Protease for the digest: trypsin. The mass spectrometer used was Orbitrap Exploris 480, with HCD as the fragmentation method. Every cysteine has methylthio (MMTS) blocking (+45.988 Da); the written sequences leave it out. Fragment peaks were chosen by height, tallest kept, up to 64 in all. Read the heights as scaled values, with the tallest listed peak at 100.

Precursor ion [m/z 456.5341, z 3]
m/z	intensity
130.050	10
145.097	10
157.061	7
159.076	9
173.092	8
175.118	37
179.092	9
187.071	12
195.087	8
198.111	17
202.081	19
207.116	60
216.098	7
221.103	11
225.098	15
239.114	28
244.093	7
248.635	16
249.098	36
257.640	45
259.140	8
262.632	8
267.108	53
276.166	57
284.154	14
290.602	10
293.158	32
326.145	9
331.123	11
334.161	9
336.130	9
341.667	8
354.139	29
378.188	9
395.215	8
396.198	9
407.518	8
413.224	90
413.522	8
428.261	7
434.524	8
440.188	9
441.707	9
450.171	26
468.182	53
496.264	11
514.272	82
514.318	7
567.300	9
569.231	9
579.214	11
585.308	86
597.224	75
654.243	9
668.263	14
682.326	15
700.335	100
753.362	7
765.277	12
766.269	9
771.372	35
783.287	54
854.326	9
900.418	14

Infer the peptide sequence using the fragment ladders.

The precursor ion at m/z 456.5341 carries charge 3+, so its neutral mass is 1366.580 Da.

y ions read from the C-terminal end; the starting point is water plus a proton (19.018):
y1 175.118: +156.100 = R
y2 276.166: +101.048 = T
y3 413.224: +137.058 = H
y4 514.272: +101.048 = T
y5 585.308: +71.036 = A
y6 700.335: +115.027 = D
y7 771.372: +71.037 = A
y8 900.418: +129.046 = E
Last y -> MH+ (whole peptide): 467.17 = a gap that this step does not resolve

Reading the b ions from the N-terminus, with a proton (1.007) as the start:
b1 130.050: +129.043 = maybe E
b2 267.108: +137.058 = H
b3 354.139: +87.031 = S
b4 468.182: +114.043 = N
b5 597.224: +129.042 = E
b6 668.263: +71.039 = A
b7 783.287: +115.024 = D
b8 854.326: +71.039 = A

Together the steps give (129.043 Da)HSNEADATHTR, with each open stretch written as its mass.

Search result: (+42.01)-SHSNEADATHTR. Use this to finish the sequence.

129.043 = (+42.01)-S (calculated 129.043)
Whole peptide: calculated 1366.586 Da, measured 1366.580.

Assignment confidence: 0.99
Matched peaks: b1 130.050 | AT-CO internal 145.097 | AD-CO internal 159.076 | AT internal 173.092 | y1 175.118 | AD internal 187.071 | y3-H2O²⁺ 198.111 | SN internal 202.081 | y3²⁺ 207.116 | NE-CO internal 216.098 | HS internal 225.098 | a2 239.114 | NE internal 244.093 | y4-H2O²⁺ 248.635 | b2-H2O 249.098 | y4²⁺ 257.640 | y2-NH3 259.140 | b2 267.108 | y2 276.166 | y5-H2O²⁺ 284.154 | b5-NH3²⁺ 290.602 | y5²⁺ 293.158 | a3 326.145 | SNE internal 331.123 | b3-H2O 336.130 | y6-H2O²⁺ 341.667 | b3 354.139 | y3-H2O 395.215 | y3-NH3 396.198 | y3 413.224 | y11³⁺ 413.522 | a4 440.188 | y8-H2O²⁺ 441.707 | b4-H2O 450.171 | b4 468.182 | y4-H2O 496.264 | y4 514.272 | y5-H2O 567.300 | a5 569.231 | b5-H2O 579.214 | y5 585.308 | b5 597.224 | b6 668.263 | y6-H2O 682.326 | y6 700.335 | y7-H2O 753.362 | b7-H2O 765.277 | b7-NH3 766.269 | y7 771.372 | b7 783.287 | b8 854.326 | y8 900.418